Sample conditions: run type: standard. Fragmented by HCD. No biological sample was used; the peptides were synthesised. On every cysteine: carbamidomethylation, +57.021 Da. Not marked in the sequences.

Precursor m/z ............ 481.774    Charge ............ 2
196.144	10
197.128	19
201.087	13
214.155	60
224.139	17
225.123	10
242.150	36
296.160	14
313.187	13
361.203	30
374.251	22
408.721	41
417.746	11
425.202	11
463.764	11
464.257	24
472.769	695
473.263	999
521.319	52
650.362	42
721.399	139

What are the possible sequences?
- QLAEFARK (prob. 0.99)

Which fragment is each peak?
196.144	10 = ?
197.128	19 = ?
201.087	13 = int. AE
214.155	60 = a2+
224.139	17 = b2-H2O+
225.123	10 = b2-NH3+
242.150	36 = b2+
296.160	14 = b3-NH3+
313.187	13 = b3+
361.203	30 = y6++
374.251	22 = y3+
408.721	41 = b7++
417.746	11 = y7++
425.202	11 = b4-NH3+
463.764	11 = ?
464.257	24 = ?
472.769	695 = p-H2O++
473.263	999 = p-NH3++
521.319	52 = y4+
650.362	42 = y5+
721.399	139 = y6+

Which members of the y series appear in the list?
y3, y4, y5, y6 and y7.

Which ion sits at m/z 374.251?
m/z 374.251 corresponds to y3+, i.e. the last 3 residues (ARK), charge 1+.

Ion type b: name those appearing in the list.
b2, b3 and b7.